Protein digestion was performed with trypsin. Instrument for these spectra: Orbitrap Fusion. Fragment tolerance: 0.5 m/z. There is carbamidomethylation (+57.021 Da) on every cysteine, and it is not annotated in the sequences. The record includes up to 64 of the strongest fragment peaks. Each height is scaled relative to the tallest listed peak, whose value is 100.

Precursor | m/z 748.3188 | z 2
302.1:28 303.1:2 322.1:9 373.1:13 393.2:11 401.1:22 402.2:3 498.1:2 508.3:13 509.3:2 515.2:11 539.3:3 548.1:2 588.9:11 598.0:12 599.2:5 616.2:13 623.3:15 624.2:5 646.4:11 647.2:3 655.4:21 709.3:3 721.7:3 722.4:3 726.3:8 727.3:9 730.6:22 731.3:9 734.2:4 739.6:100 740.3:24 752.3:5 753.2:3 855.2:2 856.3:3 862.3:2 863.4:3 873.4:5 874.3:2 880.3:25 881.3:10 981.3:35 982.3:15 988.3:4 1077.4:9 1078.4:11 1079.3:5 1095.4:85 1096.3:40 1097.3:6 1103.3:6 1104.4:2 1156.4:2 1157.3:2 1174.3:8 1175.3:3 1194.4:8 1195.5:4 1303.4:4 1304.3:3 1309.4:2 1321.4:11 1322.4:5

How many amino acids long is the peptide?
Length: 13 residues.

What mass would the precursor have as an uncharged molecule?
1494.623 Da, obtained as 2 × (m/z − 1.00728).

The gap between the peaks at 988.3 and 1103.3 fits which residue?
The spacing comes out at 115.0. That corresponds to aspartate (D), residue mass 115.0.

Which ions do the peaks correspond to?
302.1: b3; 322.1: y2; 373.1: a4; 393.2: y3; 401.1: b4; 402.2: b4 isotope; 498.1: b5-NH3; 508.3: y4; 509.3: y4 isotope; 515.2: b5; 588.9: y10-H2O++; 598.0: y10++; 616.2: b6; 623.3: y5; 624.2: y5 isotope; 646.4: y11-H2O++; 655.4: y11++; 726.3: b7-H2O; 727.3: b7-NH3; 734.2: y6-H2O; 739.6: p-H2O++; 752.3: y6; 855.2: b8-H2O; 856.3: b8-NH3; 862.3: y7-H2O; 873.4: b8; 874.3: b8 isotope; 880.3: y7; 881.3: y7 isotope; 981.3: y8; 982.3: y8 isotope; 988.3: b9; 1077.4: y9-H2O; 1078.4: y9-NH3; 1079.3: y9-NH3 isotope; 1095.4: y9; 1096.3: y9 isotope; 1103.3: b10; 1104.4: b10 isotope; 1156.4: b11-H2O; 1174.3: b11; 1175.3: b11 isotope; 1194.4: y10; 1195.5: y10 isotope; 1303.4: b12-H2O; 1304.3: b12-H2O isotope; 1321.4: b12; 1322.4: b12 isotope

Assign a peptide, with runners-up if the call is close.
* DADVNTQEDDAFR, probability 99%